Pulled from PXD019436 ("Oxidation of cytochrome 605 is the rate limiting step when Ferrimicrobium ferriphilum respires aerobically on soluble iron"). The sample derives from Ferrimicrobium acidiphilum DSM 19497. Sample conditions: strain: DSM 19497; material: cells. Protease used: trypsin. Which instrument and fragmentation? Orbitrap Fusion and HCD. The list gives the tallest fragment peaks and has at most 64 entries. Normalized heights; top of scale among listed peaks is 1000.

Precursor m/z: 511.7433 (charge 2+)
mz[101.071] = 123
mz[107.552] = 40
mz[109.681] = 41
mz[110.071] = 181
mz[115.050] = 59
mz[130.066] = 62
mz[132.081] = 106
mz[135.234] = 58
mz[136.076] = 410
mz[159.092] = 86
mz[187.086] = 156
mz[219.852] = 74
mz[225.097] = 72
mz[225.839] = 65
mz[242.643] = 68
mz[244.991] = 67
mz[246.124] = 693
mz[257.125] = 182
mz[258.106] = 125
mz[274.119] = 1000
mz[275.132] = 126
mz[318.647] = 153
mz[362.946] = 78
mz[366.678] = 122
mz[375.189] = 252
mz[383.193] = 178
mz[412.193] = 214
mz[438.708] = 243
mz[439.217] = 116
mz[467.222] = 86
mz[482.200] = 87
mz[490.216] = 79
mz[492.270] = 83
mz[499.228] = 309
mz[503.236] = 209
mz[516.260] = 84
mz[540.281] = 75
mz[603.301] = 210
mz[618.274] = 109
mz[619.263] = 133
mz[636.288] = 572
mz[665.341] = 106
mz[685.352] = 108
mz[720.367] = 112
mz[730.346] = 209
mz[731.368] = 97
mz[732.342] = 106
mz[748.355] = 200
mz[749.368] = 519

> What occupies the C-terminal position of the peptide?
A = alanine.

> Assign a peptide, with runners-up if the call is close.
  SWIHSHQGA | 0.99

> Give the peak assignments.
274.119 [b2]; 246.124 [a2]; 636.288 [y6]; 749.368 [y7]; 499.228 [y5]; 375.189 [y7++]; 438.708 [b7++]; 412.193 [y4]; 503.236 [parent-NH3++]; 730.346 [b6-H2O]; 748.355 [b6]; 257.125 [y3-H2O]; 110.071 [imm. H]; 318.647 [y6++]; 619.263 [y6-NH3]; 275.132 [y3]; 258.106 [y3-NH3]; 101.071 [imm. Q]; 366.678 [y7-NH3++]; 618.274 [y6-H2O]; 732.342 [y7-NH3]; 731.368 [y7-H2O]; 482.200 [y5-NH3]; 467.222 [b8++]; 159.092 [imm. W]; 490.216 [internal-HSHQ]; 225.097 [internal-HS]